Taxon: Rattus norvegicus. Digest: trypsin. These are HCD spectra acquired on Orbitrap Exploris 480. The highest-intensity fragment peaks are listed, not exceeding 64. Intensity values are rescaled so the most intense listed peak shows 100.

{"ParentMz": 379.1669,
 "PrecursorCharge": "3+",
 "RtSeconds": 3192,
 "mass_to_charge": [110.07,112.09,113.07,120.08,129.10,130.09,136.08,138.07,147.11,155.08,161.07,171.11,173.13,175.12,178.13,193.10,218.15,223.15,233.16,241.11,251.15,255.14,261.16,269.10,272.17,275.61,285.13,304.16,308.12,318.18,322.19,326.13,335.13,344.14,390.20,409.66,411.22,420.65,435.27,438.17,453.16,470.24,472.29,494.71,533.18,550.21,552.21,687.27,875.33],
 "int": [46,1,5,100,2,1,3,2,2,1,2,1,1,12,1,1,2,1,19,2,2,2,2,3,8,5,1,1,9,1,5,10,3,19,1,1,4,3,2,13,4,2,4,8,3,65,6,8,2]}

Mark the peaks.
110.07 = Imm-H, 112.09 = Imm-R-NH3, 120.08 = Imm-F, 171.11 = int LG, 175.12 = y1, 233.16 = a2, 241.11 = int MH-CO, 261.16 = b2, 269.10 = int MH, 275.61 = y4²⁺, 304.16 = y2, 318.18 = b3, 326.13 = int GMH, 335.13 = y5-H2O²⁺, 344.14 = y5²⁺, 409.66 = y6²⁺, 438.17 = y7²⁺, 453.16 = y3, 494.71 = y8²⁺, 533.18 = y4-NH3, 550.21 = y4, 687.27 = y5, 875.33 = y7

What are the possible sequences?
  FLGMHPC(+45.99)ER [99%]

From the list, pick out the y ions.
y1, y2, y3, y4, y5, y6, y7 and y8.

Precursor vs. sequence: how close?
The calculated m/z is 379.1664, so the error is +1.4 ppm.

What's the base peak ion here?
The ion observed at m/z 120.08 is Imm-F. It represents the immonium ion of phenylalanine.